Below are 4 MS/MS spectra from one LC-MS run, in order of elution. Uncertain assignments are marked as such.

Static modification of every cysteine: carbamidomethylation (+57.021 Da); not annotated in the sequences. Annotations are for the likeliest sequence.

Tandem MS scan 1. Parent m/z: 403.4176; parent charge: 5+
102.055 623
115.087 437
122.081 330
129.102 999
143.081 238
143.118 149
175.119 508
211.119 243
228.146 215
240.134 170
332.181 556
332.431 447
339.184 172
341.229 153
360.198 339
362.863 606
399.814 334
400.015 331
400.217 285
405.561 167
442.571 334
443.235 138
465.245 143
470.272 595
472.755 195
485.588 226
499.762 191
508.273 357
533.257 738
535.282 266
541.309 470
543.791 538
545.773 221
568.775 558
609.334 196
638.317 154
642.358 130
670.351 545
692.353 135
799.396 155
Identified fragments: y_1 +R 175.119; y_7 2+ 472.755; y_8 2+ +A 508.273; y_8 3+ 339.184; y_9 2+ +A 543.791; y_9 3+ 362.863; y_10 3+ +K 405.561; b_2 +AR 228.146; b_3 +I 341.229; b_4 +E 470.272; b_5 +A 541.309; b_6 +E 670.351; b_7 +E 799.396; b_9 2+ +KA 499.762; b_10 2+ +A 535.282; y_3-NH3 443.235; b_2-NH3 211.119; a_6 642.358; precursor-H2O 5+ 399.814; precursor-NH3 5+ 400.015; int(AA-CO) 115.087; int(AA) 143.081; int(EKAA) 400.217; imm E 102.055
Putative peptide: ARIEAEEKAAAQERERR
Assignment confidence: high, 99%
Mass error: +0.2 ppm
Explained intensity: 58%
Precursor neutral mass: 2012.052 Da

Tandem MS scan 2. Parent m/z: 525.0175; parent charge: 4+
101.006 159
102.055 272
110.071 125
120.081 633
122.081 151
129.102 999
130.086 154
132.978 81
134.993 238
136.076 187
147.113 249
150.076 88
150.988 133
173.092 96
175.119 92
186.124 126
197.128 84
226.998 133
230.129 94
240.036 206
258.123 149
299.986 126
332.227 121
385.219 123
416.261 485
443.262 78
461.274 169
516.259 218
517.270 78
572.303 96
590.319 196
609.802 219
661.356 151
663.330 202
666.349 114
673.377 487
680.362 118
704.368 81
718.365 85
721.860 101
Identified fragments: y_1 +K 147.113; y_3 +TH 385.219; y_4 +M 516.259; y_5 +F 663.330; b_2 2+ +KK 129.102; y_1-NH3 130.086; int(KG) 186.124; int(VKSQ) 443.262; imm E 102.055; imm H 110.071; imm F 120.081
Putative peptide: KKGFTEVKSQN(+0.98)GEFMTHK
Assignment confidence: medium, 70%
Close rivals: KKGFTEVKSQ(+0.98)NGEFMTHK (very low, 15%)
The doubt is over which residue is modified.
Precursor neutral mass: 2096.041 Da

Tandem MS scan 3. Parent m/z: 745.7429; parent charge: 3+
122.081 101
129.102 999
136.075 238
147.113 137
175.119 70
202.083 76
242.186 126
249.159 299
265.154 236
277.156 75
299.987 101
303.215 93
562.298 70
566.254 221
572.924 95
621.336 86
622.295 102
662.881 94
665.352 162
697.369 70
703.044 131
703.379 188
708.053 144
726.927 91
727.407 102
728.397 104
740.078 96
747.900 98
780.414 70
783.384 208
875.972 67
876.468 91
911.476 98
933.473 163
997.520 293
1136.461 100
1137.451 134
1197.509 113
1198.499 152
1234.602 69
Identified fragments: y_1 +K 147.113; y_2 +R 303.215; y_6 783.384; y_7 +K 911.476; y_14 2+ 875.972; y_15 2+ +D 933.473; y_16 2+ +K 997.520; y_16 3+ 665.352; y_17 3+ +K 708.053; b_2 +IK 242.186; b_11 2+ 662.881; b_12 2+ +K 726.927; y_1-H2O 129.102; precursor-NH3 3+ 740.078; y_14 2+ iso1 876.468
Putative peptide: IKKDKEPKEEVKSFMDRK
Assignment confidence: fairly high, 90%
Mass error: -1.1 ppm
Explained intensity: 48%
Precursor neutral mass: 2234.207 Da

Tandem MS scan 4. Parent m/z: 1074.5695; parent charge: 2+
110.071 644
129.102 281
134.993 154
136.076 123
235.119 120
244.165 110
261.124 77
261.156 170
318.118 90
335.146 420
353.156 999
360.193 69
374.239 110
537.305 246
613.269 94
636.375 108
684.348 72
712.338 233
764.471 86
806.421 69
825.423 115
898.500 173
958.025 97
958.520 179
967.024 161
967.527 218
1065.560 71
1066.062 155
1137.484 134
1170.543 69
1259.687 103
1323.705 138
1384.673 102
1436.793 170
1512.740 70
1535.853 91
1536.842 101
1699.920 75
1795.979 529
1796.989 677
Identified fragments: y_2 +NK 261.156; y_3 +L 374.239; y_4 +Y 537.305; y_5 +V 636.375; y_6 +K 764.471; y_11 1323.705; y_12 +L 1436.793; y_13 +V 1535.853; y_15 +PY 1795.979; y_15 2+ 898.500; y_16 2+ +H 967.024; b_3 +SQH 353.156; b_5 +PY 613.269; b_6 +V 712.338; b_7 +L 825.423; b_10 +TED 1170.543; b_12 +TL 1384.673; b_13 +K 1512.740; b_14 2+ +V 806.421; y_1-H2O 129.102; y_16-H2O 2+ 958.025; y_16-NH3 2+ 958.520; b_3-H2O 335.146; a_6 684.348; precursor-H2O 2+ 1065.560; precursor-NH3 2+ 1066.062; int(HP) 235.119; int(PY) 261.124; int(PYV) 360.193; imm H 110.071; imm Y 136.076; y_16 2+ iso1 967.527; y_15 iso1 1796.989
Putative peptide: SQHPYVLTEDTLKVYLNK
Assignment confidence: high, 99%
Mass error: -0.8 ppm
Explained intensity: 90%
Precursor neutral mass: 2147.124 Da

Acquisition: Species: Homo sapiens. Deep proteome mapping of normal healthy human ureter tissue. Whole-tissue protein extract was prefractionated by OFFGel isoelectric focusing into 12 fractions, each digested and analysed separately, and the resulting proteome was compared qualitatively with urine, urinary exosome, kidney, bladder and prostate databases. Experimental condition: run type: fraction series; material: ureter tissue; clinical group: healthy; extract: whole tissue protein extract, OFFGel isoelectric focusing prefractionation, tryptic digest; method: Q Exactive, 120 min reversed-phase gradient, DDA; fraction: OFFGel fraction 5. Protein cleavage by trypsin. Acquired with HCD fragmentation.